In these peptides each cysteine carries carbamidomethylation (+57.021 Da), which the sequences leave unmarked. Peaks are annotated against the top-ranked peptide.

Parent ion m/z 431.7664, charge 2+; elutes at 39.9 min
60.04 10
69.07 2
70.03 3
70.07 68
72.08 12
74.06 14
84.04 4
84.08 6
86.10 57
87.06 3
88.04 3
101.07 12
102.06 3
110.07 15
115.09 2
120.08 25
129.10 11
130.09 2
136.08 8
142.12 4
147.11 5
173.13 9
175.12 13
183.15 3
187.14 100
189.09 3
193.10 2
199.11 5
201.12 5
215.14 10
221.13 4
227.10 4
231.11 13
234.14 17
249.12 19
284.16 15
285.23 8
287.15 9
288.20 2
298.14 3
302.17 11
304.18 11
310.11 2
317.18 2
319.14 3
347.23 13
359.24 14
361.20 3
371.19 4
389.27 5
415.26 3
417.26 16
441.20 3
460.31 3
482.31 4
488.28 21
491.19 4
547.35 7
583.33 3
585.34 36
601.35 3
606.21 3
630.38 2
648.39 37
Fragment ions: {"y1": 147.11, "y2": 234.14, "y3": 347.23, "y4": 460.31, "y5": 547.35, "y6": 648.39, "b2": 215.14, "y1-H2O": 129.10, "y1-NH3": 130.09, "y6-H2O": 630.38, "a1": 74.06, "a2": 187.14, "int(ITS-H2O)": 284.16, "int(ITS)": 302.17, "int(ITSI)": 415.26, "S immonium": 60.04, "K-NH3 immonium": 84.08, "L/I immonium": 86.10}
Candidate peptides:
#1 TITSILSK	very strong, 99%
Chemical formula: C38H71N9O13
Precursor mass error: +1.3 ppm
Cleavages seen: 6 of 7
Source protein: Putative rhoptry associated membrane antigen (A0A3Q0KHA7)
Protein's organism: Schistosoma mansoni
Precursor neutral mass: 861.518 Da
Residues the ladder does not order: T1-I2

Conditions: Organism(s): Schistosoma mansoni. The proteins underwent trypsin digestion.